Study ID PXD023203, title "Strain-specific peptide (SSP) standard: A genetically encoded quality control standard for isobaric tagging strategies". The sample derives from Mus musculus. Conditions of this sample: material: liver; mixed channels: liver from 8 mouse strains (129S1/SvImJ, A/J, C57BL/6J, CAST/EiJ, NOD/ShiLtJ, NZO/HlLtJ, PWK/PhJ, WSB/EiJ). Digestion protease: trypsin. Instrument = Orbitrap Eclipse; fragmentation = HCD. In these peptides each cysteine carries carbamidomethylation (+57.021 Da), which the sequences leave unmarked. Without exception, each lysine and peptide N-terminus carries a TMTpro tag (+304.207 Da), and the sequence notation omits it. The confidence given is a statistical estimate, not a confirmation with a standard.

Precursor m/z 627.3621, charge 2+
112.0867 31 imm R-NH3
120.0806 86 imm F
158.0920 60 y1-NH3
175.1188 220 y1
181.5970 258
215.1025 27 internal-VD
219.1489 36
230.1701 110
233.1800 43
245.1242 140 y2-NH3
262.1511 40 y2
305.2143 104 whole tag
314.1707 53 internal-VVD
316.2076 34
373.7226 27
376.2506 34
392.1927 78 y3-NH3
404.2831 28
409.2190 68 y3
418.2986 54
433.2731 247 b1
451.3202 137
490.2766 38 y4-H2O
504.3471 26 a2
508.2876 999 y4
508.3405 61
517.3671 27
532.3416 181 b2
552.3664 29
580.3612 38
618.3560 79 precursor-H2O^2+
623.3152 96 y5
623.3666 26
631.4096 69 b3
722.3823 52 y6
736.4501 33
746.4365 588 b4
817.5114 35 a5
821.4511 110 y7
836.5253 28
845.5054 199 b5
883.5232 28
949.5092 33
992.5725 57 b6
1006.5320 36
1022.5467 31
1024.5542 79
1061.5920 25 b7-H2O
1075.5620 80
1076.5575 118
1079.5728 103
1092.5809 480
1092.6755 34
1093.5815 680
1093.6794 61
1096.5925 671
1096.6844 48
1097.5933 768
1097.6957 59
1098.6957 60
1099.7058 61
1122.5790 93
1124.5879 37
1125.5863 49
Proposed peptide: QVVDVFSR
Assignment confidence: very strong, 99%
Modified residues: only the fixed ones
Theoretical neutral mass: 1252.7100 Da
Precursor mass error: -0.3 ppm
Matched intensity: 45%
Backbone bonds with an ion: 7 of 7
From protein: N-acetyltransferase 8 (Nat8, Q9JIY7)
Taxon: Mus musculus
Residues whose order the peaks leave open: none